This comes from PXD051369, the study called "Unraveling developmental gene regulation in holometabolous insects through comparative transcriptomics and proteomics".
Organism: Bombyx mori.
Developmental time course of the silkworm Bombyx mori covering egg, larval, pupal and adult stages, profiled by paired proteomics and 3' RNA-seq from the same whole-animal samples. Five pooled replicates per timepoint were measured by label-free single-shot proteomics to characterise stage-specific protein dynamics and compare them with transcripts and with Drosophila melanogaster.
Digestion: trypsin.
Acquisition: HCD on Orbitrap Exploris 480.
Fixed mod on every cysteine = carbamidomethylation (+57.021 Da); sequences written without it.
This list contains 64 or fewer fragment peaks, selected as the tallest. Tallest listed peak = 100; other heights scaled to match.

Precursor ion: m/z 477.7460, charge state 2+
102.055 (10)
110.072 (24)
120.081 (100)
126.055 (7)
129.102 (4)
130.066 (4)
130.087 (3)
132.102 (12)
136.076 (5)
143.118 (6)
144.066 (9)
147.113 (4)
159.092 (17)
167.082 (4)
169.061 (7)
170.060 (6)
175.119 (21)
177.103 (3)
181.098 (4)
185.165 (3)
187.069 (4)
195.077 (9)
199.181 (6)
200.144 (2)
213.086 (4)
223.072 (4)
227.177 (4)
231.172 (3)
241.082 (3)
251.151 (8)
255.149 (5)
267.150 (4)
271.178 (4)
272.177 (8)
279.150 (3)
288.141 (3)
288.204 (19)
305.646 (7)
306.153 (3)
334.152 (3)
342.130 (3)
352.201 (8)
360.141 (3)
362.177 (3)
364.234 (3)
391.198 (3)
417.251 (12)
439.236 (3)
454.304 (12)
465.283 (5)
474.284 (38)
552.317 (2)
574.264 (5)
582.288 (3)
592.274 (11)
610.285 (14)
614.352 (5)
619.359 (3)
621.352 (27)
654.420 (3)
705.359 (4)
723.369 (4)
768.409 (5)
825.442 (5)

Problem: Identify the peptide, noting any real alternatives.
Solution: EGFFWLR
Confidence in the match: 0.99

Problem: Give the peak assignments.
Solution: a1 (102.055), Imm-F (120.081), Imm-W (159.092), b2-H2O (169.061), y1 (175.119), b2 (187.069), y2-NH3 (271.178), y2 (288.204), y3 (474.284), y4 (621.352), y6 (825.442)

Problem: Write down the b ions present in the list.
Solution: b2.